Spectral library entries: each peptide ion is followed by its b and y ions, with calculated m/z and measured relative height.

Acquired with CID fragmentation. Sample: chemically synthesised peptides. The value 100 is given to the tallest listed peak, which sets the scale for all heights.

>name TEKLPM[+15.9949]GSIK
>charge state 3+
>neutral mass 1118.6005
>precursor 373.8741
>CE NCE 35
ProductMz	Abund [%]	label
130.6021	2.00	y2^2
147.1128	3.00	y1
231.0975	21.00	b2
276.1465	1.00	y5^2
285.1683	2.00	b5^2
324.6729	16.00	y6^2
347.2289	16.00	y3
358.6860	4.00	b6^2
359.1925	4.00	b3
381.2149	2.00	y7^2
404.2504	14.00	y4
430.7128	2.00	b8^2
445.2624	100.00	y8^2
472.2766	6.00	b4
487.2548	4.00	b9^2
509.7837	34.01	y9^2
551.2858	4.00	y5
648.3385	10.00	y6
761.4226	4.00	y7

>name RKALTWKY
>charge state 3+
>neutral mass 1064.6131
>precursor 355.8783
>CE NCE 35
ProductMz	Abund [%]	label
182.0812	68.95	y1
235.1659	27.59	b4^2
285.2033	17.24	b2
299.1552	20.69	y4^2
310.1761	17.24	y2
378.7294	10.35	b6^2
442.7769	100.00	b7^2
469.3245	20.69	b4
496.2554	24.13	y3
570.3722	6.90	b5
597.3031	31.03	y4
756.4515	17.24	b6

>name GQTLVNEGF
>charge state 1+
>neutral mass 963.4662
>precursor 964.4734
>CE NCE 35
ProductMz	Abund [%]	label
352.1503	1.18	y3
400.2191	8.23	b4
466.1932	20.00	y4
499.2875	45.87	b5
565.2617	30.59	y5
613.3304	17.65	b6
678.3457	17.65	y6
742.3730	100.00	b7
779.3934	39.99	y7
799.3945	42.36	b8
907.4520	1.18	y8

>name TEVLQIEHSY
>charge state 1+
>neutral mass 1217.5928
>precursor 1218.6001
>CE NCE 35
ProductMz	Abund [%]	label
406.1721	10.00	y3
443.2500	4.00	b4
535.2147	12.00	y4
571.3086	4.00	b5
648.2988	13.00	y5
684.3926	11.00	b6
776.3574	8.00	y6
813.4352	12.00	b7
889.4414	15.00	y7
950.4942	64.01	b8
988.5098	18.99	y8
1037.5262	100.00	b9

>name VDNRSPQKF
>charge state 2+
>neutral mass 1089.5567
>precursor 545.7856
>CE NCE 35
ProductMz	Abund [%]	label
215.1026	2.00	b2
294.1812	11.00	y2
399.1987	5.00	b7^2
438.7379	100.00	y7^2
463.2462	21.00	b8^2
485.2467	7.00	b4
496.2514	6.00	y8^2
519.2925	7.00	y4
572.2787	14.00	b5
606.3246	3.00	y5
669.3315	2.00	b6
762.4257	1.00	y6
797.3900	56.01	b7
876.4686	1.00	y7
925.4850	2.00	b8

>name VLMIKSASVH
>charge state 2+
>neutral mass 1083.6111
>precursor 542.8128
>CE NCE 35
ProductMz	Abund [%]	label
156.0768	7.69	y1
213.1598	18.46	b2
255.1452	3.08	y2
314.6743	4.61	y6^2
342.1772	9.23	y3
344.2002	23.07	b3
371.2163	4.61	y7^2
372.2278	1.54	b7^2
413.2143	9.23	y4
415.7439	3.08	b8^2
436.7366	100.00	y8^2
457.2843	13.84	b4
465.2781	4.61	b9^2
493.2786	50.78	y9^2
500.2463	36.91	y5
585.3793	6.15	b5
628.3413	58.45	y6
672.4113	4.61	b6
741.4254	46.14	y7
743.4484	7.69	b7
830.4804	3.08	b8
872.4658	58.45	y8
929.5488	29.22	b9

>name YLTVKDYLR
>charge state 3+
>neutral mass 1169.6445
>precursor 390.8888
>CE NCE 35
ProductMz	Abund [%]	label
277.1547	62.21	b2
283.6503	4.44	y4^2
288.2030	6.67	y2
303.1865	2.22	b5^2
347.6978	22.22	y5^2
360.7000	4.44	b6^2
378.2024	4.44	b3
397.2320	13.33	y6^2
447.7558	100.00	y7^2
451.2664	11.11	y3
504.2979	64.45	y8^2
566.2933	15.55	y4
694.3882	11.11	y5

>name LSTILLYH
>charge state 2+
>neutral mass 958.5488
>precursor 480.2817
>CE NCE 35
ProductMz	Abund [%]	label
156.0768	8.70	y1
201.1234	39.14	b2
302.1711	8.70	b3
319.1401	34.79	y2
380.2236	21.74	y6^2
415.2551	26.10	b4
423.7396	8.70	y7^2
432.2242	56.54	y3
528.3392	26.10	b5
545.3082	100.00	y4
641.4232	26.10	b6
658.3923	30.44	y5
759.4399	95.65	y6
804.4866	4.35	b7
846.4720	8.70	y7

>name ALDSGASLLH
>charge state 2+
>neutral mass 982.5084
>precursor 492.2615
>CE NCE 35
ProductMz	Abund [%]	label
156.0768	2.22	y1
185.1284	31.10	b2
269.1608	5.55	y2
270.6606	1.11	y5^2
300.1554	21.11	b3
342.6874	1.11	y7^2
382.2449	8.89	y3
387.1874	18.88	b4
400.2009	8.89	y8^2
444.2089	11.11	b5
456.7429	5.55	y9^2
469.2769	27.78	y4
515.2460	14.44	b6
540.3140	16.66	y5
597.3355	32.23	y6
602.2780	4.44	b7
684.3675	28.88	y7
715.3621	4.44	b8
799.3945	100.00	y8
828.4462	3.33	b9

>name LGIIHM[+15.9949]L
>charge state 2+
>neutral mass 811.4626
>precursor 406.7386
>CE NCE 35
ProductMz	Abund [%]	label
132.1019	3.00	y1
171.1128	24.00	b2
279.1373	11.00	y2
284.1969	30.00	b3
321.6858	42.99	y5^2
341.1913	12.00	b6^2
350.1965	9.00	y6^2
397.2809	27.00	b4
416.1962	35.01	y3
529.2803	100.00	y4
534.3398	8.00	b5
642.3643	60.01	y5
681.3752	10.00	b6
699.3858	77.00	y6

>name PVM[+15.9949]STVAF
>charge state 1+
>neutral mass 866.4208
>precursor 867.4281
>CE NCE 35
ProductMz	Abund [%]	label
344.1638	31.42	b3
431.1959	11.43	b4
532.2436	18.57	b5
631.3120	62.84	b6
671.3069	5.71	y6
702.3491	100.00	b7
770.3753	1.43	y7

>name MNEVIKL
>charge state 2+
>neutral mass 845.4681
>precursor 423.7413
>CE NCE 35
ProductMz	Abund [%]	label
132.1019	21.00	y1
236.6783	1.00	y4^2
246.0907	50.98	b2
260.1969	66.99	y2
358.1940	20.00	b6^2
373.2809	52.98	y3
375.1333	36.01	b3
472.3493	47.00	y4
474.2017	32.01	b4
587.2858	68.99	b5
601.3920	100.00	y5
715.3807	98.00	b6

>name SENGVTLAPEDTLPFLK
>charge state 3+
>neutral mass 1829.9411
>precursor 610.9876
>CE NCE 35
ProductMz	Abund [%]	label
217.0819	19.23	b2
331.1248	3.85	b3
388.1463	7.69	b4
487.2147	57.70	b5
504.3181	23.08	y4
530.2897	100.00	y9^2
565.8082	50.00	y10^2
588.2624	15.38	b6
617.4021	3.85	y5
672.8741	19.23	y12^2
701.3464	57.70	b7
718.4498	11.54	y6
722.4083	7.69	y13^2
750.9191	7.69	y14^2
772.3835	76.93	b8
807.9405	15.38	y15^2
833.4767	11.54	y7
1059.5721	11.54	y9

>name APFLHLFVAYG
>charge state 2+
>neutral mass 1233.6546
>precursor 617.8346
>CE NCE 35
ProductMz	Abund [%]	label
239.1026	17.00	y2
310.1397	7.00	y3
409.2082	3.00	y4
429.2496	1.00	b4
463.2683	7.00	b8^2
498.7869	13.00	b9^2
533.7897	1.00	y9^2
556.2766	3.00	y5
566.3085	36.01	b5
580.3186	100.00	b10^2
582.3160	7.00	y10^2
669.3607	2.00	y6
679.3926	4.00	b6
806.4196	2.00	y7
826.4610	13.00	b7
925.5294	34.01	b8
996.5665	60.01	b9
1066.5720	1.00	y9